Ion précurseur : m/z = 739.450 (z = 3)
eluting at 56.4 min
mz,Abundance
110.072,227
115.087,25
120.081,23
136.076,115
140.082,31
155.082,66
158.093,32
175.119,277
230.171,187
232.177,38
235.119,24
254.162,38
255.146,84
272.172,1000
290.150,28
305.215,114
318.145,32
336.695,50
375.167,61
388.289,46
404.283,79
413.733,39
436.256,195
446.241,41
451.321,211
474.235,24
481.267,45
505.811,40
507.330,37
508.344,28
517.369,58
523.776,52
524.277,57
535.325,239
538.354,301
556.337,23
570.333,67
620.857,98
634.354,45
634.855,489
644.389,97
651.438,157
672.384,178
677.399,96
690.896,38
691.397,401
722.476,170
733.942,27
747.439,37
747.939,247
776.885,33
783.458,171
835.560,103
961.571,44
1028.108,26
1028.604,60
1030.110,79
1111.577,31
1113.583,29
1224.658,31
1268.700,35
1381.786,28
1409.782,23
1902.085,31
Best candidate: (+304.21)-GK(+304.21)SEEEILAISK(+304.21)
Confidence: 0.99
Backbone bonds with an ion: 8 of 11; Organism: Mus musculus
Explained peaks:
m/z 634.855: b6 2+
m/z 691.397: b7 2+
m/z 538.354: y2
m/z 747.939: b8 2+
m/z 451.321: y1
m/z 783.458: b9 2+
m/z 722.476: y4
m/z 651.438: y3
m/z 305.215: whole tag
m/z 835.560: y5
m/z 570.333: b5 2+
m/z 505.811: b4 2+
m/z 1268.700: b6
m/z 1381.786: b7

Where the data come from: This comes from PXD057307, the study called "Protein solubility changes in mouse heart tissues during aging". Sample species: Mus musculus. The study examines how protein solubility changes in mouse heart tissue with aging, profiling soluble and insoluble protein fractions. Samples from different ages were labeled with 18-plex TMT, pooled and fractionated, so each run holds all conditions. Recorded for this sample: material: heart tissue; fraction: 40. Proteolysis: trypsin. Instrument: Q Exactive HF; fragmentation: HCD.